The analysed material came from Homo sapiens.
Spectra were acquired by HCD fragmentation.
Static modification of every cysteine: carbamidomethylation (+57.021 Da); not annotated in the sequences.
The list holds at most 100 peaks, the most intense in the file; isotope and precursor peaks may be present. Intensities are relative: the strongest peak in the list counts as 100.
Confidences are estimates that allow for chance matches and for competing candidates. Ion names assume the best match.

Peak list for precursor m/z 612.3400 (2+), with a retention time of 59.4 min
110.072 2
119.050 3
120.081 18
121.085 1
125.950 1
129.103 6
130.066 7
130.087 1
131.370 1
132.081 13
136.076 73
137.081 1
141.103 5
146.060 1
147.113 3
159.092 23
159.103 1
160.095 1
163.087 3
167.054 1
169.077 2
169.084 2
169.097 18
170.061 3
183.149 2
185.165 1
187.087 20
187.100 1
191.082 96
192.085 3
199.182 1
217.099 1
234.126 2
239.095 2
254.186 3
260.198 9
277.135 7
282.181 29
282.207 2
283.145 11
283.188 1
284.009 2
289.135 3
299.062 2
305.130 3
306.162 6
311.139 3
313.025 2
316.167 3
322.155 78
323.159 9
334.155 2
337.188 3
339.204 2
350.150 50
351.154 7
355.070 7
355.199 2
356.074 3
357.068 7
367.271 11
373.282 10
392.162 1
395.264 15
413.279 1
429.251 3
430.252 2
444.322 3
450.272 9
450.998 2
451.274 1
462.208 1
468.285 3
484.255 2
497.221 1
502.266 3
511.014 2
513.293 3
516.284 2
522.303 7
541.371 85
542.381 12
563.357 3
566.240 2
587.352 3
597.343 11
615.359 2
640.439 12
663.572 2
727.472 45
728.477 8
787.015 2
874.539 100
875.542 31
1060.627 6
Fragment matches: 147.113 y1 +K | 260.198 y2 +L | 373.282 y3 +I | 444.322 y4 +A | 541.371 y5 +P | 640.439 y6 +V | 727.472 y7 +S | 874.539 y8 +F | 1060.627 y9 +W | 350.150 b2 +YW | 497.221 b3 +F | 129.103 y1-H2O | 130.087 y1-NH3 | 522.303 y9-NH3++ | 566.240 b4-H2O | 322.155 a2 | 141.103 int(PA-CO) | 169.097 int(PA) | 282.181 int(PAI) | 306.162 int(WF-CO) | 334.155 int(WF) | 355.199 int(SVPA) | 395.264 int(PAIL) | 120.081 imm(F) | 136.076 imm(Y) | 159.092 imm(W) | 121.085 imm(F) isotope | 137.081 imm(Y) isotope | 160.095 imm(W) isotope | 323.159 a2 isotope | 351.154 b2 isotope | 728.477 y7 isotope | 875.542 y8 isotope
Peptide: YWFSVPAILK - high, 90%
PTMs: none
Molecular formula: C63H90N12O13
Calculated monoisotopic mass: 1222.6750 Da
Explained intensity: 68%
Stretches of unproven order: none